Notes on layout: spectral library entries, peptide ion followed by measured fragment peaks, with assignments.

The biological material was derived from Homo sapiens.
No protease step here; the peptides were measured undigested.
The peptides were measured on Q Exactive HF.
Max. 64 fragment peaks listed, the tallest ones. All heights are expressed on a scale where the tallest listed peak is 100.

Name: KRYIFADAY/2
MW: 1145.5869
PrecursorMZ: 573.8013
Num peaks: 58
83.720 26
84.045 8
84.081 60 imm(K-17)
86.097 69 imm(L/I)
88.076 10
91.055 6
100.113 6
101.071 6
102.056 8
110.072 18
120.081 74 imm(F)
123.081 7
129.103 70
130.796 14
130.807 26
130.819 14
136.076 57 imm(Y)
143.118 9
159.077 9 internal-AD-28
164.090 4
165.055 23
166.022 3
166.086 4
175.072 6
180.075 4
182.082 74 y1
187.072 11 internal-AD
191.118 6 internal-FA-28
199.108 5
205.097 4
207.114 4
219.113 7 internal-FA
226.119 4
228.794 4
238.179 4
243.134 5
253.118 26 y2
285.203 4 b2
329.176 4
334.140 6 internal-FAD
348.752 4
455.704 5
468.133 4
482.173 8
523.227 8
556.258 5
561.351 8 b4
632.387 8
680.426 7 a5
694.922 5
708.419 13 b5
751.462 15 a6
779.455 28 b6
877.450 7 b7-17
894.485 100 b7
937.519 8 a8
941.916 6
965.518 28 b8
Certainty: high, 99%

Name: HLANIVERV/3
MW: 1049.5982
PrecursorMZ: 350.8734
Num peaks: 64
73.085 2
83.703 3
83.721 6
86.097 100 imm(L/I)
87.056 4 imm(N)
88.040 2
94.715 2
97.065 2
99.045 3
105.034 3
105.170 2
108.209 2
109.065 3
111.045 4
113.688 2
115.982 2
120.081 2
120.256 2
121.065 2
123.081 5
130.781 3
130.791 5
130.796 3
130.805 18
130.818 9
144.609 2
159.311 2
175.120 5
179.071 3
203.107 3
209.544 4
219.136 26
223.156 15 a2
232.540 2
239.050 4
245.117 5
247.026 3
249.128 19
251.114 3
251.150 31 b2
257.160 3 y2-17
263.127 3
269.125 4
274.187 10 y2
285.135 3
286.151 7 internal-ER
287.128 4
291.123 7
304.161 35
304.178 7 b3-18
305.138 5
315.124 4
322.188 8 b3
333.133 13
333.169 4
403.230 83 y3
408.235 4 a4
436.231 51 b4
502.299 43 y4
504.294 5
521.320 10 a5
532.287 6 b5-17
549.313 19 b5
827.272 4
Certainty: high, 99%